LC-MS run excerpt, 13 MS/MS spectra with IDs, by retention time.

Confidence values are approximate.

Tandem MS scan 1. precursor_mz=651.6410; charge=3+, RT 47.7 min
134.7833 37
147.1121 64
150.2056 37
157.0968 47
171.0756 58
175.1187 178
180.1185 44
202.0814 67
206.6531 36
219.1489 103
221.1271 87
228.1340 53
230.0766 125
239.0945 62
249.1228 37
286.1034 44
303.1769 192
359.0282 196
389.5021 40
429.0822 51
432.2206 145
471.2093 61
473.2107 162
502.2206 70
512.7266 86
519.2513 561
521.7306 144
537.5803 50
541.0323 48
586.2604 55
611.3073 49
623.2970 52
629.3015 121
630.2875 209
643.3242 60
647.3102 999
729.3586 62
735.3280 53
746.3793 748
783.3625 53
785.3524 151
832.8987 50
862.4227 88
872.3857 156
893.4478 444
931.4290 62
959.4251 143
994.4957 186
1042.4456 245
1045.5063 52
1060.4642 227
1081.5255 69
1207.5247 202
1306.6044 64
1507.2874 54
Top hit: NDSRPSQSSTFVQSEQR, 99%
Explained peaks: y1 +R (175.12), y2 +Q (303.18), y3 +E (432.22), y4 +S (519.25), y5 +Q (647.31), y6 +V (746.38), y7 +F (893.45), y8 +T (994.50), y9 +S (1081.53), y15^2 (862.42), b2 +ND (230.08), b4 +SR (473.21), b7 +PSQ (785.35), b8 +S (872.39), b9 +S (959.43), b10 +T (1060.46), b11 +F (1207.52), b12 +V (1306.60), y4-17 (502.22), y5-18 (629.30), y5-17 (630.29), y6-17 (729.36), b9-18^2 (471.21), b10-18 (1042.45), b10-18^2 (521.73), a2 (202.08), a9 (931.43), int. TF-28 (221.13), int. VQ (228.13), int. TF (249.12)

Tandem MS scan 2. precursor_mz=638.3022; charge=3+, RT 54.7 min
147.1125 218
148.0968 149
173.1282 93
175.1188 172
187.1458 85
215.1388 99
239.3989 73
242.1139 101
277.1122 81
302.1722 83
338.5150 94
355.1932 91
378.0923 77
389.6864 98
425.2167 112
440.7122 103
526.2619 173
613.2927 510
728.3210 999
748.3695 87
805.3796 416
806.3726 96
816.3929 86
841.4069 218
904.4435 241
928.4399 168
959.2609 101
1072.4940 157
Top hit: LKDHESTSSSLDSTSYR, 90%
Explained peaks: y1 +R (175.12), y3 +SY (425.22), y4 +T (526.26), y5 +S (613.29), y6 +D (728.32), y7 +L (841.41), y8 +S (928.44), b10 (1072.49), b8-18^2 (440.71)

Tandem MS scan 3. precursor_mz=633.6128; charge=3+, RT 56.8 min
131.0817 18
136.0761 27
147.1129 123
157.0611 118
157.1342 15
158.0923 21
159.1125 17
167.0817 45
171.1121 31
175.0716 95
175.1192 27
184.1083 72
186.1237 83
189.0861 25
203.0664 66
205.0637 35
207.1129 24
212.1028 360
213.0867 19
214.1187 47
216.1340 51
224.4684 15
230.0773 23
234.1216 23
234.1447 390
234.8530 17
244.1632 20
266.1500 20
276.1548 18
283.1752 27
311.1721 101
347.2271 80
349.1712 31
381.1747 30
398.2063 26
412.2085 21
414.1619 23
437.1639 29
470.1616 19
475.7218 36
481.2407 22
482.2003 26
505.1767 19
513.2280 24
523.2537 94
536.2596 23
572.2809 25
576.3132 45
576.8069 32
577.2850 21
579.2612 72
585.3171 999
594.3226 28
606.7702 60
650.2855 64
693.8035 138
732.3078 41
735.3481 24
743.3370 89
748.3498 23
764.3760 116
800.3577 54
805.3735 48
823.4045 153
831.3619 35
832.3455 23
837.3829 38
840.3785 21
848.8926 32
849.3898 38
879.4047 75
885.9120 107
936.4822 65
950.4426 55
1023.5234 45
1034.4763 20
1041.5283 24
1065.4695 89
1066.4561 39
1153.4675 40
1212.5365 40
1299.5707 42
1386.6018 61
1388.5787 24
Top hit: SDPNVSSFDADGKTEDSK, 99%
Explained peaks: y1 +K (147.11), y2 +S (234.14), y3 +D (349.17), y5 +TE (579.26), y7 +GK (764.38), y8 +D (879.40), y9 +A (950.44), y9^2 (475.72), y10 +D (1065.47), y11 +F (1212.54), y11^2 (606.77), y12 +S (1299.57), y12^2 (650.29), y13 +S (1386.60), y13^2 (693.80), y14^2 +V (743.34), y15^2 +N (800.36), y16^2 +P (848.89), b2 +SD (203.07), b4 +PN (414.16), b5 +V (513.23), y2-18 (216.13), y16-17^2 (840.38), a2 (175.07), int. PNV (311.17), int. PNVS (398.21), int. SSFD (437.16), y16^2 isotope (849.39)

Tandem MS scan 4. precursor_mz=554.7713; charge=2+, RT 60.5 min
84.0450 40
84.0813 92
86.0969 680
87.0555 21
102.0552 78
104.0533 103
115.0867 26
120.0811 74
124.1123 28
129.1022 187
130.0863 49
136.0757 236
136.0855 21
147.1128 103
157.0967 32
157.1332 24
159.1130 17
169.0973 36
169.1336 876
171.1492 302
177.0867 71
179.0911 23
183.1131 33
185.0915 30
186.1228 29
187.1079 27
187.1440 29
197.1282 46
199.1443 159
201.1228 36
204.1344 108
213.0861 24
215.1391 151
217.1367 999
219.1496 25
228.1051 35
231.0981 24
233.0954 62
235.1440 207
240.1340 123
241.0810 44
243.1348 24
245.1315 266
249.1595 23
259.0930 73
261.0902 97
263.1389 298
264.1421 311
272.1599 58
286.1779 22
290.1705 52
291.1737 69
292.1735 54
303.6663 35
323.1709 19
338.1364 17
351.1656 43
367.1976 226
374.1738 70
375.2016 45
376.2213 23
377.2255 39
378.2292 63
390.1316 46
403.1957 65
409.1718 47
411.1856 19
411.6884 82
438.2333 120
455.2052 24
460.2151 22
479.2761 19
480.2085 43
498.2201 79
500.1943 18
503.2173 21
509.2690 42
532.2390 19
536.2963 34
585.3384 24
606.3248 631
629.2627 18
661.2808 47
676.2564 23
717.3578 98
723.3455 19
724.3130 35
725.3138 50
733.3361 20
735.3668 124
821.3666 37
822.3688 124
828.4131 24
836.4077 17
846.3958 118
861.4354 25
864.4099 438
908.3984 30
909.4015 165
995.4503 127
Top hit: LMEEPAAYGK, 99%
Explained peaks: y1 +K (147.11), y2 +G (204.13), y3 +Y (367.20), y4 +A (438.23), y5 +A (509.27), y6 +P (606.32), y6^2 (303.67), y7 +E (735.37), y8 +E (864.41), y9 +M (995.45), b2 +LM (245.13), b3 +E (374.17), b4 +E (503.22), y1-18 (129.10), y1-17 (130.09), y2-18 (186.12), y2-17 (187.11), y7-18 (717.36), y8-18 (846.40), a2 (217.14), int. PA (169.10), int. EE-28 (231.10), int. ME-28 (233.10), int. PAA (240.13), int. EE-18 (241.08), int. EE (259.09), int. ME (261.09), int. MEE (390.13), int. PAAY (403.20), Imm-E-18 (84.05), Imm-K-17 (84.08), Imm-L/I (86.10), Imm-E (102.06), Imm-M (104.05), Imm-Y (136.08)
Likely also present: VVSPGEEFDK, 2+, precursor 553.77. Ions: b2 (199.14), b3 (286.18), y6 (724.31), y7 (821.37), y8 (908.40)

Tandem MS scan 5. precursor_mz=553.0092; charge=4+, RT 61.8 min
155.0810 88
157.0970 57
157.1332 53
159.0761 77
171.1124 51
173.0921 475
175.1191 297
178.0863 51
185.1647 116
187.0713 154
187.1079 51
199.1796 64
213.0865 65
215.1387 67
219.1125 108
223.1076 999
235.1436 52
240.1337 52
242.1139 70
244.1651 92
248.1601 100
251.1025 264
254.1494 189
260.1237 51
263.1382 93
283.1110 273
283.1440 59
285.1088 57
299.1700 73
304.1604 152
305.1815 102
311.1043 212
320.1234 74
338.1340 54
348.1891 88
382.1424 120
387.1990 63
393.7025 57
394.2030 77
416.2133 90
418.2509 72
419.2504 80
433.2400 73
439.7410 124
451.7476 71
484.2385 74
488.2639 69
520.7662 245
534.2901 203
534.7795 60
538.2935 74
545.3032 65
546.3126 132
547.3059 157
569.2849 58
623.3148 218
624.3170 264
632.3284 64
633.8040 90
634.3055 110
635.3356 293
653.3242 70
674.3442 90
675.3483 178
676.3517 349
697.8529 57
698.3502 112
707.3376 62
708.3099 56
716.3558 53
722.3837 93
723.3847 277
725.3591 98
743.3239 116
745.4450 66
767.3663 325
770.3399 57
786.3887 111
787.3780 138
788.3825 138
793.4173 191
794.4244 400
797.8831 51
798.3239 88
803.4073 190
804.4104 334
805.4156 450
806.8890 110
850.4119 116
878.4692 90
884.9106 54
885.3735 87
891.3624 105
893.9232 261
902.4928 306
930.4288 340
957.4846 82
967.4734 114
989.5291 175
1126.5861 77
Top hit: TASYSSYADHHSPGLTTQGTK, 99%
Explained peaks: y2 +TK (248.16), y3 +G (305.18), y4 +Q (433.24), y5 +T (534.29), y6 +T (635.34), y9 +PGL (902.49), y9^2 (451.75), y10 +S (989.53), y11 +H (1126.59), y12^2 +H (632.33), y14^2 +AD (725.36), y15^2 +Y (806.89), y16^2 +S (850.41), y17^2 +S (893.92), b2 +TA (173.09), b3 +S (260.12), y4-17 (416.21), y12-18^2 (623.31), y14-18^2 (716.36), y15-18^2 (797.88), y17-18^2 (884.91), b2-18 (155.08), b3-18 (242.11), int. SYS-18 (320.12), int. SYS (338.13)

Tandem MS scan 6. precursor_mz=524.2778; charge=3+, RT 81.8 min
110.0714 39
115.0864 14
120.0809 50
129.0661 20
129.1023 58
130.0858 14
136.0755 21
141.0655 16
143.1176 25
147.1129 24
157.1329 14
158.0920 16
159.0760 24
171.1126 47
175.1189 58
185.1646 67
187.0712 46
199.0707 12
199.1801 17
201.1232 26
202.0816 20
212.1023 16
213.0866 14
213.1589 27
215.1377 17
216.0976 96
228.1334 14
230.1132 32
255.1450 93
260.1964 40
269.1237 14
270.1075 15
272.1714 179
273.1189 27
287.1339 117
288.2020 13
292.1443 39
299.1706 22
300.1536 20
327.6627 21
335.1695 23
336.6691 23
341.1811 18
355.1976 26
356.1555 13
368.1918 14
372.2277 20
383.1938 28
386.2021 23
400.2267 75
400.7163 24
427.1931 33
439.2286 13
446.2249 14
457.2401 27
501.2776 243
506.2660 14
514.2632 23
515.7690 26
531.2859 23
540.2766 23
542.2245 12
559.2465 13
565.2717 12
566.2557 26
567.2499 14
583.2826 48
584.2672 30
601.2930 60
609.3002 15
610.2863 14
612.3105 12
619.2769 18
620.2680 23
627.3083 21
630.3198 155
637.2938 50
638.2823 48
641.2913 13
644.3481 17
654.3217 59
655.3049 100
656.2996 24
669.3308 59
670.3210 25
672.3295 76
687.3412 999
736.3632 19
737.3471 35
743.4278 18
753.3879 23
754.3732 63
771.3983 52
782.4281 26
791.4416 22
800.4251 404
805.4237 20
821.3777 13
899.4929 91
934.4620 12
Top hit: TNALNSAVLGETQPR, 99%
Explained peaks: y1 +R (175.12), y2 +P (272.17), y4 +TQ (501.28), y5 +E (630.32), y6 +G (687.34), y7 +L (800.43), y7^2 (400.72), y8 +V (899.49), b2 +TN (216.10), b3 +A (287.13), b5 +LN (514.26), b6 +S (601.29), b7 +A (672.33), b8 +V (771.40), y1-17 (158.09), y2-17 (255.15), y5-18 (612.31), y6-18 (669.33), y6-17 (670.32), y6-18^2 (335.17), b2-17 (199.07), b3-18 (269.12), b3-17 (270.11), b4-17 (383.19), b6-18 (583.28), b6-17 (584.27), b7-18 (654.32), b7-17 (655.30), b8-18 (753.39), b8-17 (754.37), int. SA-18 (141.07), int. AV-28 (143.12), int. SA (159.08), int. AV (171.11), int. VL-28 (185.16), int. GE (187.07), int. NS (202.08), int. TQ-18 (212.10), int. VL (213.16), int. LN (228.13), int. TQ (230.11), int. NSA (273.12), int. NAL (299.17), int. LGE (300.15), int. ALNS (386.20)

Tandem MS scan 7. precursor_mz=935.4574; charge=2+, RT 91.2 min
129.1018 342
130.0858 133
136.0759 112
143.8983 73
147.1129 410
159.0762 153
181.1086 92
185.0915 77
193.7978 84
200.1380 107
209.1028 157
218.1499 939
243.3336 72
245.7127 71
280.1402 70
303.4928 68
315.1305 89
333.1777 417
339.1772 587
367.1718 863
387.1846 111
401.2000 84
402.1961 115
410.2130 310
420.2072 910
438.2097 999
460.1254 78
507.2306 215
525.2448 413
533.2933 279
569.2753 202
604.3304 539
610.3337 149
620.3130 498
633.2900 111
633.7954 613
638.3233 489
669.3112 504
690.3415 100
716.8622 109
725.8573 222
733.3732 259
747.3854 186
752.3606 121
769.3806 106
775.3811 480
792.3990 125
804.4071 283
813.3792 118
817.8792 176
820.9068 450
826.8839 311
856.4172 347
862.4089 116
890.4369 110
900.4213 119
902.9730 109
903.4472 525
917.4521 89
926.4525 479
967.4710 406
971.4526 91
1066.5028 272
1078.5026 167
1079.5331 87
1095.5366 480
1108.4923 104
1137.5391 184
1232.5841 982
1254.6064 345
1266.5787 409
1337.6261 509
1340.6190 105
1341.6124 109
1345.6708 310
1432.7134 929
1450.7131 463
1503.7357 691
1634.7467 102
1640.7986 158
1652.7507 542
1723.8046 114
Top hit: SAAHASLHQYAEALSDAK, 99%
Explained peaks: y1 +K (147.11), y2 +A (218.15), y3 +D (333.18), y4 +S (420.21), y5 +L (533.29), y6 +A (604.33), y7 +E (733.37), y8 +A (804.41), y9 +Y (967.47), y10 +Q (1095.54), y11 +H (1232.58), y12 +L (1345.67), y13 +S (1432.71), y13^2 (716.86), y14 +A (1503.74), y14^2 (752.36), y15 +H (1640.80), y15^2 (820.91), y16^2 +A (856.42), b2 +SA (159.08), b4 +AH (367.17), b5 +A (438.21), b6 +S (525.24), b7 +L (638.32), b8 +H (775.38), b9 +Q (903.45), b10 +Y (1066.50), b11 +A (1137.54), b11^2 (569.28), b12 +E (1266.58), b12^2 (633.80), b13 +A (1337.63), b13^2 (669.31), b14 +L (1450.71), b14^2 (725.86), b15^2 +S (769.38), b16 +D (1652.75), b16^2 (826.88), b17 +A (1723.80), b17^2 (862.41), y1-18 (129.10), y1-17 (130.09), y2-18 (200.14), y4-18 (402.20), y10-17 (1078.50), b6-18 (507.23), b7-18 (620.31), b16-18 (1634.75), b16-18^2 (817.88), a4 (339.18), a5 (410.21), a7 (610.33), a8 (747.39), precursor-18^2 (926.45), int. AH-28 (181.11), int. AH (209.10), int. AAH (280.14), int. ALSD (387.18), int. EALS (401.20), Imm-Y (136.08)

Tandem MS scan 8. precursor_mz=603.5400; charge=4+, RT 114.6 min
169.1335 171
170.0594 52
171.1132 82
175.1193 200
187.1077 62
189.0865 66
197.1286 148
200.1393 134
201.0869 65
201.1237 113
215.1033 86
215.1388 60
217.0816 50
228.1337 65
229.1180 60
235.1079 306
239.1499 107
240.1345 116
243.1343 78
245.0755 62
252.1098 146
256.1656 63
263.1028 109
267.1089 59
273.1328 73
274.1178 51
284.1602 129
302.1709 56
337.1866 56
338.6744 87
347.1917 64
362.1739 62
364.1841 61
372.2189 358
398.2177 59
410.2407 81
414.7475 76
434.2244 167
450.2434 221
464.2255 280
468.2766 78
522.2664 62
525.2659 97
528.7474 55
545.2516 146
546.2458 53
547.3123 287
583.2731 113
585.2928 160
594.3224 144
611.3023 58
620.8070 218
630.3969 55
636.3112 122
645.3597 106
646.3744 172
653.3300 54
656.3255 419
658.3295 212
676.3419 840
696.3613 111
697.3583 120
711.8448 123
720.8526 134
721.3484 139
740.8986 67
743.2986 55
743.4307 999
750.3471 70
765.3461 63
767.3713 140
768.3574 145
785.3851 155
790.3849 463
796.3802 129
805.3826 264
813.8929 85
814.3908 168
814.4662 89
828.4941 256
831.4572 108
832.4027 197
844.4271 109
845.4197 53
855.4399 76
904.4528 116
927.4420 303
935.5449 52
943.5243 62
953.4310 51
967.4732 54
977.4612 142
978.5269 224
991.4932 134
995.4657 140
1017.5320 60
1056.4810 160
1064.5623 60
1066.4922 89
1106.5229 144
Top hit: QKGIDENWEAALEHNPEGFAR, 99%
Explained peaks: y1 +R (175.12), y4 +GFA (450.24), y6 +PE (676.34), y6^2 (338.67), y7 +N (790.38), y8 +H (927.44), y8^2 (464.23), y9 +E (1056.48), y9^2 (528.75), y10^2 +L (585.29), y11^2 +A (620.81), y12^2 +A (656.33), y13^2 +E (720.85), y14^2 +W (813.89), b7 (785.39), y6-18 (658.33), y13-18^2 (711.84), b2-18 (239.15), b2-17 (240.13), b4-17 (410.24), b5-17 (525.27), b6-18 (653.33), b7-18 (767.37), b7-17 (768.36), int. AAL (256.17), y13^2 isotope (721.35)
Likely also present: IHFM[Oxidation]LSSYAPVISAEK, 3+, precursor 603.65. Ions: y3 (347.19), b3 (398.22), y4 (434.22), b4 (545.25), y5 (547.31), y6 (646.37), y7 (743.43), y8 (814.47), b7 (832.40), b8 (995.47), y10 (1064.56)

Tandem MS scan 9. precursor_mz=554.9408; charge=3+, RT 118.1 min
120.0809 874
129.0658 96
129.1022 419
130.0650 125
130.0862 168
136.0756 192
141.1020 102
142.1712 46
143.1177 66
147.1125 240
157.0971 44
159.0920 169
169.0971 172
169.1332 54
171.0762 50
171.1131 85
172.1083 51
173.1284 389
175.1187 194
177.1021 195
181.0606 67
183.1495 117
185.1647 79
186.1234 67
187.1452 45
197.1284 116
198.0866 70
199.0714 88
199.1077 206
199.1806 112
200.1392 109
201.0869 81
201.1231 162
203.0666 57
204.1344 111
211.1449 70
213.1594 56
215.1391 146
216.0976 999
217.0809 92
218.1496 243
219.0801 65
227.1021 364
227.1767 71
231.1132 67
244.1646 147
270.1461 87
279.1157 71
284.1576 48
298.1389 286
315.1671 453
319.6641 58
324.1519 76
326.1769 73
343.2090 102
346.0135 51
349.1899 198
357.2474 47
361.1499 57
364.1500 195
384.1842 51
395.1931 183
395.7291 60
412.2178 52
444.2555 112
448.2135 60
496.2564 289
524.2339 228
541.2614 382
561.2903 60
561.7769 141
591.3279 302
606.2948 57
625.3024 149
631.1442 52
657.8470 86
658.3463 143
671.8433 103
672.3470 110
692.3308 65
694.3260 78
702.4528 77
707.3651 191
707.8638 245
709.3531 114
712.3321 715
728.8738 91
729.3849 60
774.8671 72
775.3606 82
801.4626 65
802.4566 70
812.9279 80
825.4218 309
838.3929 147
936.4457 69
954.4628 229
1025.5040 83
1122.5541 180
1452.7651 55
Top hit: TNVPEPAELSEFMAK, 99%
Explained peaks: y1 +K (147.11), y2 +A (218.15), y3 +M (349.19), y4 +F (496.26), y5 +E (625.30), y6 +S (712.33), y7 +L (825.42), y8 +E (954.46), y9 +A (1025.50), y10 +P (1122.55), y10^2 (561.78), b2 +TN (216.10), b3 +V (315.17), b4 +P (412.22), b5 +E (541.26), b7 +PA (709.35), b8 +E (838.39), y1-18 (129.10), y1-17 (130.09), y2-18 (200.14), y2-17 (201.12), y6-18 (694.33), y8-18 (936.45), b2-18 (198.09), b2-17 (199.07), b3-17 (298.14), b4-17 (395.19), b5-17 (524.23), b7-17 (692.33), int. PA-28 (141.10), int. PA (169.10), int. VP-28 (169.13), int. VP (197.13), int. PE-28 (199.11), int. AE (201.09), int. SE (217.08), int. PE (227.10), int. FM (279.12), int. SEF (364.15), Imm-F (120.08)

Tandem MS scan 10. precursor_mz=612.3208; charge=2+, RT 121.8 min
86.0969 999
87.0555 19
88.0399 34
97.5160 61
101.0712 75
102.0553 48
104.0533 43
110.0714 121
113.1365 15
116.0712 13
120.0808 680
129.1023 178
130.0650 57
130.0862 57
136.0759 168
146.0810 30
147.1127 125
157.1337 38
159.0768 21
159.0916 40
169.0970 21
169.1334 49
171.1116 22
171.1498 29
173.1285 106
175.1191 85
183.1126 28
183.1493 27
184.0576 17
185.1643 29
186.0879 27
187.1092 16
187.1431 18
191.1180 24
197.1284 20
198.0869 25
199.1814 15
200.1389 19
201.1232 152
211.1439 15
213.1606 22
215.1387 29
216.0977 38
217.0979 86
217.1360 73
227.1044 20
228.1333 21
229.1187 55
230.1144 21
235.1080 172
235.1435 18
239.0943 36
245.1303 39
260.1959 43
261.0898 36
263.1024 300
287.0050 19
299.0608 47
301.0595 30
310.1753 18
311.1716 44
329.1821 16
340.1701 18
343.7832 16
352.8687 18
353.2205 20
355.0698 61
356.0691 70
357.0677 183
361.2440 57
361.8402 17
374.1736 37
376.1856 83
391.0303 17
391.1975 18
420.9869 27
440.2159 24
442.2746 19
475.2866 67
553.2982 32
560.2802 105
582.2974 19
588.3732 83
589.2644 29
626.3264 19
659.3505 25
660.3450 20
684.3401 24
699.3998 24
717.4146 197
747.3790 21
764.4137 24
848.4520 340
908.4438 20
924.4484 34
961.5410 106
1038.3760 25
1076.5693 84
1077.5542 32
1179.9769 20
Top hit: FDIMELNTIK, 99%
Explained peaks: y1 +K (147.11), y2 +I (260.20), y3 +T (361.24), y4 +N (475.29), y5 +L (588.37), y6 +E (717.41), y7 +M (848.45), y8 +I (961.54), y9 +D (1076.57), b2 +FD (263.10), b3 +I (376.19), y1-18 (129.10), y1-17 (130.09), y6-18 (699.40), a2 (235.11), int. TI-28 (187.14), int. TI-18 (197.13), int. NT-18 (198.09), int. LN-28 (200.14), int. DI-28 (201.12), int. TI (215.14), int. NT (216.10), int. IM-28 (217.14), int. LN (228.13), int. DI (229.12), int. IM (245.13), int. ME (261.09), int. LNT-18 (311.17), int. LNT (329.18), int. IME (374.17), Imm-L/I (86.10), Imm-N (87.06), Imm-D (88.04), Imm-E (102.06), Imm-M (104.05), Imm-F (120.08)

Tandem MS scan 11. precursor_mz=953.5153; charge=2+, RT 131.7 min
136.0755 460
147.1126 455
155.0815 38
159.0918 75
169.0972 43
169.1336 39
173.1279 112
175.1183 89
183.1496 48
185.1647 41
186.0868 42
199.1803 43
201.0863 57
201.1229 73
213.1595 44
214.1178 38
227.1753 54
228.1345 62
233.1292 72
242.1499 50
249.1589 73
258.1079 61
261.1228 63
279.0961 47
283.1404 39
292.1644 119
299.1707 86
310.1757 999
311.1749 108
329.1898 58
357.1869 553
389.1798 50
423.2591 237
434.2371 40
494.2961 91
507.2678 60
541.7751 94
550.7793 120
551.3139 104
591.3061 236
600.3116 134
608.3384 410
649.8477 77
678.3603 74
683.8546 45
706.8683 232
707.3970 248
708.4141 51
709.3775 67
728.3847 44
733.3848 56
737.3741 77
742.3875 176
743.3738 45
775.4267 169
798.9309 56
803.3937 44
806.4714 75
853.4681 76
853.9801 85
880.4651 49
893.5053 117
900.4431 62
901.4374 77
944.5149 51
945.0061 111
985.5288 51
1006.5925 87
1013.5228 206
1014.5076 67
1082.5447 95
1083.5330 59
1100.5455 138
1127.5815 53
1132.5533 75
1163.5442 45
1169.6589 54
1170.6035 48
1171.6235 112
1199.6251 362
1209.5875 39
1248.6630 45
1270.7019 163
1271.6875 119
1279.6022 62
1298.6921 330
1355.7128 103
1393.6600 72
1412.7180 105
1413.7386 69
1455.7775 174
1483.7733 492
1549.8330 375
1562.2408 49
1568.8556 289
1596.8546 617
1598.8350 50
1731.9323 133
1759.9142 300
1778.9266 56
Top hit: AERPPWYLSVVGGALYK, 99%
Explained peaks: y1 +K (147.11), y2 +Y (310.18), y3 +L (423.26), y4 +A (494.30), y5 +G (551.31), y6 +G (608.34), y7 +V (707.40), y8 +V (806.47), y9 +S (893.51), y10 +L (1006.59), y11 +Y (1169.66), y14 +PPW (1549.83), y14^2 (775.43), y15^2 +R (853.47), b2 +AE (201.09), b3 +R (357.19), b6 +PPW (737.37), b7 +Y (900.44), b8 +L (1013.52), b8^2 (507.27), b9 +S (1100.55), b9^2 (550.78), b10 +V (1199.63), b10^2 (600.31), b11 +V (1298.69), b11^2 (649.85), b12 +G (1355.71), b12^2 (678.36), b13 +G (1412.72), b13^2 (706.87), b14 +A (1483.77), b14^2 (742.39), b15 +L (1596.85), b15^2 (798.93), b16 +Y (1759.91), b16^2 (880.47), y2-18 (292.16), y6-17 (591.31), b9-18 (1082.54), b9-17 (1083.53), b9-18^2 (541.78), b14-18^2 (733.38), a3 (329.19), a6 (709.38), a8 (985.53), a10 (1171.62), a14 (1455.78), a15 (1568.86), precursor-18^2 (944.51), precursor-17^2 (945.01), int. LS-28 (173.13), int. GGA (186.09), int. LS (201.12), int. VGG (214.12), int. GAL (242.15), int. GGAL (299.17), Imm-Y (136.08), Imm-W (159.09)

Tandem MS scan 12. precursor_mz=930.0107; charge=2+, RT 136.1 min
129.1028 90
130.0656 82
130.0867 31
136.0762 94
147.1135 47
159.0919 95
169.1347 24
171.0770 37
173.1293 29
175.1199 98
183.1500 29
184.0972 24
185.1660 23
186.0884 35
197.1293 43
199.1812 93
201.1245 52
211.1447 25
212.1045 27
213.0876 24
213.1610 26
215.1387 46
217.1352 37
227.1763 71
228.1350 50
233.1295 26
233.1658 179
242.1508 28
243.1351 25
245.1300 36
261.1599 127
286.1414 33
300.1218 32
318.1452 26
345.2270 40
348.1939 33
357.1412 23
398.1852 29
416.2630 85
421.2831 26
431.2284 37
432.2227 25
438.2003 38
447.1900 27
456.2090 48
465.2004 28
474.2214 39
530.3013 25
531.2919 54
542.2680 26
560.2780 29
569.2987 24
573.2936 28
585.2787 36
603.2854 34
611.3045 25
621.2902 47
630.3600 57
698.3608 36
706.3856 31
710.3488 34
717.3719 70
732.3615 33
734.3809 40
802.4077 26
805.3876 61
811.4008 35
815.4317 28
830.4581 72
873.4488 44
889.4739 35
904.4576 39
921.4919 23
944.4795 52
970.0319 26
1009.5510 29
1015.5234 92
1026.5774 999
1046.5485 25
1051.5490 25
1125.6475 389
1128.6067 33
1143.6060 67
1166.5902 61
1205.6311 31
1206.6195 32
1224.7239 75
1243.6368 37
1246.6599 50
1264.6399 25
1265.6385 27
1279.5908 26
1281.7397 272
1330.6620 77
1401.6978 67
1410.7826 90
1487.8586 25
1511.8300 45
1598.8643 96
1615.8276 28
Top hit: IFSTEGVVPVLWDQLR, 99%
Explained peaks: y1 +R (175.12), y3 +QL (416.26), y4 +D (531.29), y5 +W (717.37), y6 +L (830.46), y8 +PV (1026.58), y9 +V (1125.65), y10 +V (1224.72), y11 +G (1281.74), y12 +E (1410.78), y13 +T (1511.83), y14 +S (1598.86), b2 +IF (261.16), b3 +S (348.19), b7 (734.38), y8-17 (1009.55), b4-18 (431.23), b5-18 (560.28), b8-18 (815.43), a2 (233.17), a7 (706.39), precursor-17^2 (921.49), int. VP-28 (169.13), int. VL-28 (185.17), int. VP (197.13), int. VL (213.16), int. QL (242.15), int. EGV (286.14), int. FSTE (465.20), Imm-W (159.09)
Likely also present: FPTLASDIAAAANEALER, 2+, precursor 930.48. Ions: b2 (245.13), b5 (530.30), b7 (732.36), y7 (802.41), y8 (873.45), y9 (944.48), y10 (1015.52), y11 (1128.61), b13 (1243.64), y13 (1330.66), y14 (1401.70), y16 (1615.83)

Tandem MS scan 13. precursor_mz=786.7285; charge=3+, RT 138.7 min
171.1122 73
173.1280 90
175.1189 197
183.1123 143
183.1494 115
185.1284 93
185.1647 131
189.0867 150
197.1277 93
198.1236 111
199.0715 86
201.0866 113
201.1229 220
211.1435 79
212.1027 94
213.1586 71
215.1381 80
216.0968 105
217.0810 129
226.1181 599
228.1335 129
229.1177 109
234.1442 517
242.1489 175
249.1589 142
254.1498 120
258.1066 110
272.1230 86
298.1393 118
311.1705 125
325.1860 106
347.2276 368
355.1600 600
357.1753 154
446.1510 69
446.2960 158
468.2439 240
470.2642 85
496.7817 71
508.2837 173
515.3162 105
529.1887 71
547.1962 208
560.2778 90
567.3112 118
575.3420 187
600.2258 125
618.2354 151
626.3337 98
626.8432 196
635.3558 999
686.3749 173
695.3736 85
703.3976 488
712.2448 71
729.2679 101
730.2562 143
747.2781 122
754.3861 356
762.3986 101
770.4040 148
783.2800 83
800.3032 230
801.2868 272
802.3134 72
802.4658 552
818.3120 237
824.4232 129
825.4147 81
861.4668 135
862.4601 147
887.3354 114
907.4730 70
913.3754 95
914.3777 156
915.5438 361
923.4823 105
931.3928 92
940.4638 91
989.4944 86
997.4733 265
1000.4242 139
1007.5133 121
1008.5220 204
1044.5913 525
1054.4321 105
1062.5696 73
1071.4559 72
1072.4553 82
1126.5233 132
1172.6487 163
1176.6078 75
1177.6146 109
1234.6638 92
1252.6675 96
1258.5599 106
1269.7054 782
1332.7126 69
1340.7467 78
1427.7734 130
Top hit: DTDNTAEALSAPQELVQEVLSK, 99%
Explained peaks: y2 +SK (234.14), y3 +L (347.23), y4 +V (446.30), y5 +E (575.34), y6 +Q (703.40), y7 +V (802.47), y8 +L (915.54), y9 +E (1044.59), y10 +Q (1172.65), y11 +P (1269.71), y11^2 (635.36), y12 +A (1340.75), y13 +S (1427.77), b2 +DT (217.08), b4 +DN (446.15), b5 +T (547.20), b6 +A (618.24), b7 +E (747.28), b8 +A (818.31), b9 +L (931.39), y4-17^2 (215.14), y6-17 (686.37), y11-17 (1252.67), y11-17^2 (626.84), y16-17^2 (862.46), b2-18 (199.07), b5-18 (529.19), b6-18 (600.23), b7-18 (729.27), b7-17 (730.26), b8-18 (800.30), b8-17 (801.29), b9-17 (914.38), b10-18 (1000.42), b11-18 (1071.46), a2 (189.09), int. LS-28 (173.13), int. LS-18 (183.11), int. AL (185.13), int. LV-28 (185.16), int. PQ-28 (198.12), int. AE (201.09), int. LS (201.12), int. LV (213.16), int. NT (216.10), int. PQ (226.12), int. VQ (228.13), int. EV (229.12), int. QE (258.11), int. AEA (272.12), int. PQE (355.16), int. VQE (357.18), int. PQEL (468.24), int. PQELV (567.31), int. PQELVQ (695.37), b11-18 isotope (1072.46)

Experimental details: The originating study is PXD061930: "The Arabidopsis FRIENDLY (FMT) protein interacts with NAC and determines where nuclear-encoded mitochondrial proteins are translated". The sample is from Arabidopsis thaliana. Sample conditions: material: seedlings; time: 8 days growth, 6 h biotin labelling; medium: liquid medium; extract: streptavidin-purified biotinylated proteins, on-bead trypsin digest. Proteolysis: trypsin. Which instrument? Q Exactive Plus.